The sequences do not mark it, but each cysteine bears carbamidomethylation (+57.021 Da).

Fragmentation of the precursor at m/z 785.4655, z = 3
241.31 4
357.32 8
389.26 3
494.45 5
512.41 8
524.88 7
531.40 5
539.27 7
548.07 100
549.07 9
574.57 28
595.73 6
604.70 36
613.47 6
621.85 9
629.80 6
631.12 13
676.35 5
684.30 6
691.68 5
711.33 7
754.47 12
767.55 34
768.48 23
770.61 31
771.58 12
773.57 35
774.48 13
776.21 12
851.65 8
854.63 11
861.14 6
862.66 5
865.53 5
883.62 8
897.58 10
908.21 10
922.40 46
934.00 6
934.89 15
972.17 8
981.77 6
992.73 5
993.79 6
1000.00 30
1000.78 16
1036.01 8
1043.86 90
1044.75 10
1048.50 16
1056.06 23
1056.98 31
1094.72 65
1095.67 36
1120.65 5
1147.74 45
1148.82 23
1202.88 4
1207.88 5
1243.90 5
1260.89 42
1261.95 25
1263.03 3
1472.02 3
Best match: [Acetyl]-LLSGVTIAHGGVLPNINSVLLPK, 80%
Precursor neutral mass: 2353.375 Da
Matched peaks: 357.32 -> y3, 770.61 -> y7, 883.62 -> y8, 1094.72 -> y10, 548.07 -> y10²⁺, 1207.88 -> y11, 604.70 -> y11²⁺, 922.40 -> y18²⁺, 1043.86 -> y21²⁺, 512.41 -> b5, 613.47 -> b6, 524.88 -> b11²⁺, 1147.74 -> b12, 574.57 -> b12²⁺, 1260.89 -> b13, 631.12 -> b13²⁺, 1472.02 -> b15, 1056.06 -> b21²⁺, 862.66 -> y17-H2O²⁺, 494.45 -> b5-H2O, 241.31 -> a2, 1000.00 -> b20²⁺ or y20²⁺, 771.58 -> y7 M+1, 1095.67 -> y10 M+1, 1148.82 -> b12 M+1, 1261.95 -> b13 M+1

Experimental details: This sample is of Arabidopsis thaliana origin. Enzyme used for proteolysis: trypsin. Which instrument? LTQ Orbitrap Velos. Fragments were measured at unit resolution, so match them within 0.5 m/z.